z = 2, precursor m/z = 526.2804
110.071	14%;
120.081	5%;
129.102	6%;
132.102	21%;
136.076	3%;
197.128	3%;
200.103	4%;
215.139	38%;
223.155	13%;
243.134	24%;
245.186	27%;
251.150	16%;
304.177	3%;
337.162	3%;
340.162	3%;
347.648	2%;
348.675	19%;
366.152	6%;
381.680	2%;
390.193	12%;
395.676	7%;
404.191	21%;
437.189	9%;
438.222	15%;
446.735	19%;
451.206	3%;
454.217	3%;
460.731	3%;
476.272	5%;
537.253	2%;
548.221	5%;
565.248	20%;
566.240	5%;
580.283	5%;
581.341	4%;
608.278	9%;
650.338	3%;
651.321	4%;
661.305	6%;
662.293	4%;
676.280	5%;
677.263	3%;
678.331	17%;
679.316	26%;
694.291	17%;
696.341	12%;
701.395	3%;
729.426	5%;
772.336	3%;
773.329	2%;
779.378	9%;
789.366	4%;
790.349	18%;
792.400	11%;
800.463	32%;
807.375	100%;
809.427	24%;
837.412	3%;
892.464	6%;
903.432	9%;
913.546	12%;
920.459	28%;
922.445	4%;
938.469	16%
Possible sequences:
* LENNHAQLL - secure
Mods: none
Error: +0.4 ppm
Explained intensity: 62%
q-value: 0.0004
Measured neutral mass: 1050.546 Da
Order not shown by the fragments: none
Interpreted peaks:
110.071	14% H immonium;
120.081	5% ?;
129.102	6% ?;
132.102	21% y1;
136.076	3% ?;
197.128	3% ?;
200.103	4% internal-AQ;
215.139	38% a2;
223.155	13% ?;
243.134	24% b2;
245.186	27% y2;
251.150	16% ?;
304.177	3% ?;
337.162	3% internal-HAQ;
340.162	3% b6++;
347.648	2% ?;
348.675	19% ?;
366.152	6% internal-NNH;
381.680	2% ?;
390.193	12% ?;
395.676	7% b7-NH3++;
404.191	21% b7++;
437.189	9% internal-NNHA;
438.222	15% ?;
446.735	19% ?;
451.206	3% internal-NHAQ;
454.217	3% ?;
460.731	3% b8++;
476.272	5% ?;
537.253	2% ?;
548.221	5% ?;
565.248	20% ?;
566.240	5% ?;
580.283	5% a5;
581.341	4% y5;
608.278	9% b5;
650.338	3% ?;
651.321	4% a6;
661.305	6% b6-H2O;
662.293	4% b6-NH3;
676.280	5% ?;
677.263	3% ?;
678.331	17% ?;
679.316	26% b6;
694.291	17% ?;
696.341	12% ?;
701.395	3% ?;
729.426	5% ?;
772.336	3% ?;
773.329	2% ?;
779.378	9% a7;
789.366	4% b7-H2O;
790.349	18% b7-NH3;
792.400	11% y7-NH3;
800.463	32% ?;
807.375	100% b7;
809.427	24% y7;
837.412	3% ?;
892.464	6% a8;
903.432	9% b8-NH3;
913.546	12% ?;
920.459	28% b8;
922.445	4% ?;
938.469	16% y8

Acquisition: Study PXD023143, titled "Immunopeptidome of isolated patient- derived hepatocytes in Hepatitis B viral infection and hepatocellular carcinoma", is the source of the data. Sample species: Homo sapiens. Recorded for this sample: extract: HLA-I bound peptides (immunoprecipitation). Proteolytic digestion was not part of the sample preparation. Run on Orbitrap Fusion Lumos, fragmented with HCD.